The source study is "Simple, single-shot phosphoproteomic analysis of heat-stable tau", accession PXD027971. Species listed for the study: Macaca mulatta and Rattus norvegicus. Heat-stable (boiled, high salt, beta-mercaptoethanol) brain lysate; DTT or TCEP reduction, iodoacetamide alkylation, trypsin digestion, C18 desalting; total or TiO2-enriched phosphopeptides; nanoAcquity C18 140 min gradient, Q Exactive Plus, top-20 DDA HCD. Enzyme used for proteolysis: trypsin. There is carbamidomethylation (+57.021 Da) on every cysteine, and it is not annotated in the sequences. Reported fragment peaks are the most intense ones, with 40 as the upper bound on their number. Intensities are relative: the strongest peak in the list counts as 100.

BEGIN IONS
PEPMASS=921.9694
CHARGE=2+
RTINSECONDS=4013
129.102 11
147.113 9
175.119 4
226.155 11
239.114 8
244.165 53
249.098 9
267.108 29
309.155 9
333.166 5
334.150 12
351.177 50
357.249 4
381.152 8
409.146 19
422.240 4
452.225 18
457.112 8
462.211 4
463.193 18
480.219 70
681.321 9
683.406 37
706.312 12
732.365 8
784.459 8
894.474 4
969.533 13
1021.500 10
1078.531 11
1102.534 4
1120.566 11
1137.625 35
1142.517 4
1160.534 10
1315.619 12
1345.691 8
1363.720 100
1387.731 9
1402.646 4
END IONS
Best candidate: VNHEPEPAGGATPGATLPK (firm)
Chemical formula: C80H127N23O27
Precursor mass error: -1.6 ppm
Matched intensity: 80%
Bonds covered: 9 of 18
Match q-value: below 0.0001
Precursor neutral mass: 1841.924 Da
Peaks accounted for: y1-H2O at 129.102 | y1 at 147.113 | y2-H2O at 226.155 | int. HE-CO at 239.114 | y2 at 244.165 | int. HE-H2O at 249.098 | int. HE at 267.108 | b3-H2O at 333.166 | b3-NH3 at 334.150 | b3 at 351.177 | y3 at 357.249 | int. NHE at 381.152 | a4 at 452.225 | b4-H2O at 462.211 | b4-NH3 at 463.193 | b4 at 480.219 | y7 at 683.406 | b6 at 706.312 | y8 at 784.459 | y11 at 969.533 | y13 at 1137.625 | b12-H2O at 1142.517 | b12 at 1160.534 | y15 at 1363.720